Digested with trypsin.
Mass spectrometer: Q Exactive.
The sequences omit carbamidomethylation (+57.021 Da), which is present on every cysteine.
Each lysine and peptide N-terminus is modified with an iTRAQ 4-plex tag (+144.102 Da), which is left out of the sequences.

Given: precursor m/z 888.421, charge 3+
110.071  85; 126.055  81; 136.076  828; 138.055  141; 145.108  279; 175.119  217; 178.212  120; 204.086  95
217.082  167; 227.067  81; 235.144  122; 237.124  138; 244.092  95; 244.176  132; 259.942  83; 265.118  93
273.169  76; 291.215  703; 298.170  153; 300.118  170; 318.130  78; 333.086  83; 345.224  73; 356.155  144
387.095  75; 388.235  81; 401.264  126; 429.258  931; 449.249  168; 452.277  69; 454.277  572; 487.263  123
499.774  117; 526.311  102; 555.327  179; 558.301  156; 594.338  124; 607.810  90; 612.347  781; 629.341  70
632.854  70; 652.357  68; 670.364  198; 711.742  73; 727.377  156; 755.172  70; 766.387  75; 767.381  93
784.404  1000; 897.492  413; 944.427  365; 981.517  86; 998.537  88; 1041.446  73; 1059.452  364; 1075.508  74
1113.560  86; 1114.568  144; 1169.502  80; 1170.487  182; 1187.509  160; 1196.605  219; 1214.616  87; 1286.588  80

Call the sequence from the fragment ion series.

Precursor m/z = 888.421, charge = 3+, neutral mass = 2662.241 Da.

y series from the C-terminal end, starting value H2O + H+ (19.018):
y1 291.215: +272.197 = K(+144.10)
y2 454.277: +163.062 = Y
y3 555.327: +101.050 = T
y4 612.347: +57.020 = G
y5 727.377: +115.030 = D
y7 944.427: +217.050 = a mass that would fit C(+57.02) + G
y8 1059.452: +115.025 = D
y9 1187.509: +128.057 = Q
y10 1286.588: +99.079 = V
From the last y ion to the intact peptide (MH+): 1376.66 = unidentified residues

We read the b series from the N-terminus, starting from a proton (1.007):
b1 244.176: +243.169 = V with the terminal +144.10
b3 429.258: +185.082 = a mass that would fit A + N, or G + Q
b4 526.311: +97.053 = P
b6 670.364: +144.053 = a mass that would fit G + S
b7 784.404: +114.040 = N
b8 897.492: +113.088 = L/I
b9 998.537: +101.045 = T
b10 1113.560: +115.023 = D
b11 1214.616: +101.056 = T

The complement of y 1286.588 lies 163.05 from b 1214.616: Y

So far the sequence reads V[185.082]P[144.053]NLTDTYVQD[217.050]DGTYK, with masses in place of the unread parts. Each L may be isoleucine.

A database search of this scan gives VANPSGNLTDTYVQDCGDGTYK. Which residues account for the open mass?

- AN: calculated 185.080, observed 185.082
- SG: calculated 144.053, observed 144.053
- C(cam)G: calculated 217.052, observed 217.050
The peptide's calculated mass is 2662.242 Da.

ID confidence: 98%
Annotated peaks:
  136.076 imm(Y)
  145.108 cleaved tag
  217.082 int(TD)
  237.124 int(TY-CO)
  244.092 int(QD)
  244.176 b1
  265.118 int(TY)
  291.215 y1
  300.118 int(TDT-H2O)
  318.130 int(TDT)
  333.086 int(DCG)
  356.155 int(NPSG)
  401.264 a3
  429.258 b3
  454.277 y2
  526.311 b4
  555.327 y3
  594.338 y4-H2O
  612.347 y4
  652.357 b6-H2O
  670.364 b6
  727.377 y5
  766.387 b7-H2O
  767.381 b7-NH3
  784.404 b7
  897.492 b8
  944.427 y7
  981.517 b9-NH3
  998.537 b9
  1041.446 y8-H2O
  1059.452 y8
  1113.560 b10
  1169.502 y9-H2O
  1170.487 y9-NH3
  1187.509 y9
  1196.605 b11-H2O
  1214.616 b11
  1286.588 y10